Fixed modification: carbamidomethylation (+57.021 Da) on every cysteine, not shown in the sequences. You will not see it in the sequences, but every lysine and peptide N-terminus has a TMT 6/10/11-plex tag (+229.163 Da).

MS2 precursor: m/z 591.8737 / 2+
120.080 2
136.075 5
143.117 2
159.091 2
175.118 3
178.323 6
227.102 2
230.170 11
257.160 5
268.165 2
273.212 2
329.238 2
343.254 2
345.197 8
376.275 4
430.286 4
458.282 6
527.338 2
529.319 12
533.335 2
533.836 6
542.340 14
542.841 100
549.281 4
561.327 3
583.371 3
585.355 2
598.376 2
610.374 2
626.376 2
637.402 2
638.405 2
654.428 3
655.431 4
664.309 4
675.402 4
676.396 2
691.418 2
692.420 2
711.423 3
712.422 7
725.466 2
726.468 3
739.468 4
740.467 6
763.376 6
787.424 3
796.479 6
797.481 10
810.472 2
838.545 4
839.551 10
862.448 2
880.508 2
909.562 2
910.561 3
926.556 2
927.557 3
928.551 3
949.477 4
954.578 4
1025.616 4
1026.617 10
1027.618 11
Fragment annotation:
y6 654.428
y7 +A 725.466
y8 +L 838.545
b1 +D 345.197
b2 +L 458.282
b3 +A 529.319
b4 +P 626.376
b6 +IG 796.479
b7 +I 909.562
b8++ +R 533.335
y2-NH3 257.160
y6-NH3 637.402
a2 430.286
a4 598.376
intact tag 230.170
Peptide call: DLAPIGIRV (firm, 99%)
Modifications: only the fixed ones
Molecular formula: C51[13C]4H96N13[15N]O14
Explained intensity: 20%
Bond coverage: 7 of 8
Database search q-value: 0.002
Protein: 3-hydroxyacyl-CoA dehydrogenase type-2 (HSD17B10, Q99714)
Position in protein: 185-193
Organism: Homo sapiens
Measured neutral mass: 1181.733 Da
Stretches of unproven order: I5-G6

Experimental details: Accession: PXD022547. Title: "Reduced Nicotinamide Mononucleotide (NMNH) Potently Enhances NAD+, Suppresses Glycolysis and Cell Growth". Species of origin: Homo sapiens. Conditions of this sample: material: cultured cells. Protease for the digest: trypsin. Data were collected with HCD fragmentation on Orbitrap Fusion Lumos.